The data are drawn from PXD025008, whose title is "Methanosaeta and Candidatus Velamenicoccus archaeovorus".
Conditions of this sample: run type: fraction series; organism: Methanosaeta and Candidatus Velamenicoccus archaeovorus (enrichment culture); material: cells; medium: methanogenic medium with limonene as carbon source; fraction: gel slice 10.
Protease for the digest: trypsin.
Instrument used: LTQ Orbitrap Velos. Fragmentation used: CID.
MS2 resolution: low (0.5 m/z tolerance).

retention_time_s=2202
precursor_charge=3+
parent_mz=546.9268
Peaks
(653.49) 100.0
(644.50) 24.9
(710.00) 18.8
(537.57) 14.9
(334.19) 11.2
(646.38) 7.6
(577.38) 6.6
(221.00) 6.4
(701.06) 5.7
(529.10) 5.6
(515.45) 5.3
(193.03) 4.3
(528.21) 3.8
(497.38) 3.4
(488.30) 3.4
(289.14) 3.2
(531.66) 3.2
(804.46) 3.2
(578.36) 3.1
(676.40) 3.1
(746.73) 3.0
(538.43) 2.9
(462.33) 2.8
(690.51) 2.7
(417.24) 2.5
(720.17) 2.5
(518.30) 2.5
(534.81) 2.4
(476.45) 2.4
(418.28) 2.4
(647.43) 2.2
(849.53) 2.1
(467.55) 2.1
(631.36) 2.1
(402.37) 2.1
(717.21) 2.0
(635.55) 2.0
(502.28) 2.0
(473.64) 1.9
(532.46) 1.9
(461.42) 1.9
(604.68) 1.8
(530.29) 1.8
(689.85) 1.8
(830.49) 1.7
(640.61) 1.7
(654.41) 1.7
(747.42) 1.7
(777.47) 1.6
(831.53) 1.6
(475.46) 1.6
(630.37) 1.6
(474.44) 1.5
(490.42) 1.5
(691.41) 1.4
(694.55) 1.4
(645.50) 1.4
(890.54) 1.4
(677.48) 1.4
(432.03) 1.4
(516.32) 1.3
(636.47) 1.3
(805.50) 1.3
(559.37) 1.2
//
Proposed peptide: GYLPQEM[+15.9949]SAQELEK
Confidence: 99%
Mods: oxidation on M7; Theoretical neutral mass: 1637.7607 Da; Backbone bonds with an ion: 6 of 13; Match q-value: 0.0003; Observed mass: 1637.759 Da
Explained peaks: 518.30 y4, 646.38 y5, 804.46 y7, 476.45 y8^2, 653.49 y11^2, 710.00 y12^2, 221.00 b2, 334.19 b3, 497.38 b9^2, 644.50 y11-H2O^2, 193.03 a2, 647.43 y5 iso1, 805.50 y7 iso1